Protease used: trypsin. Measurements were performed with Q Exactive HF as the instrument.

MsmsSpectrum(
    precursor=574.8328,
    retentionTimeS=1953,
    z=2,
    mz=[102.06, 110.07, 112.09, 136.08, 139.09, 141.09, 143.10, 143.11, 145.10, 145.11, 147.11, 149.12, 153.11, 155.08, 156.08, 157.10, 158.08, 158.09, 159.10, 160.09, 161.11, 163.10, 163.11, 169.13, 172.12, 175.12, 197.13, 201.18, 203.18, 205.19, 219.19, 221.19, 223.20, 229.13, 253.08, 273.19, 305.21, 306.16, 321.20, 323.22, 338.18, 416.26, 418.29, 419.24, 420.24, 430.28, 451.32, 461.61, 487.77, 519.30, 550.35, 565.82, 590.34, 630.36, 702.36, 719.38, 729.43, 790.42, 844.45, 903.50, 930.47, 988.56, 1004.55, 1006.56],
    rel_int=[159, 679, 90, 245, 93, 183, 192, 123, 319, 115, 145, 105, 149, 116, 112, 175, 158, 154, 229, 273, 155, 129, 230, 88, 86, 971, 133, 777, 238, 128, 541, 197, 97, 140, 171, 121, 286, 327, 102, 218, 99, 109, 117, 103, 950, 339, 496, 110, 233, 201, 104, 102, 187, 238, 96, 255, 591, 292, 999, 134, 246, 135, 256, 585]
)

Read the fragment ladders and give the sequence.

Taking the precursor at m/z 574.8328 with its charge of 2+, we get a neutral mass of 1147.651 Da.

With water plus a proton (19.018) as the starting point, the y ladder from the C-terminus reads:
y1 175.12: +156.10 = R
y? 430.28: +255.16 = perhaps R + V (order unknown)
y? 630.36: +200.08 = perhaps A + E (order unknown)
y? 729.43: +99.07 = V
The last y ion falls 419.23 short of MH+, which corresponds to D with the terminal +304.21

From a start of one proton (1.007), the b ions read from the N-terminal end:
b1 420.24: +419.23 = D with the terminal +304.21
b2 519.30: +99.06 = V
b3 590.34: +71.04 = A
b4 719.38: +129.04 = E
b5 790.42: +71.04 = A
b6 903.50: +113.08 = L/I
From the last b ion to the whole peptide (MH+ - H2O): 227.15 = perhaps A + R (order unknown)

b 903.50 plus y 175.12 differs from the neutral mass plus two protons by 71.05 = A

We match the spectrum to [iTRAQ8plex]-DVAEALAR, calculated mass 1147.650 Da. Note that the steps do not separate L from I.

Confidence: 0.99
Fragment annotation:
175.12  y1
420.24  b1
729.43  y7
430.28  y4
790.42  b5
719.38  b4
630.36  y6
519.30  b2
590.34  b3
102.06  imm(E)
158.09  y1-NH3
229.13  y2-NH3
903.50  b6
565.82  p-H2O^2
112.09  imm(R-NH3)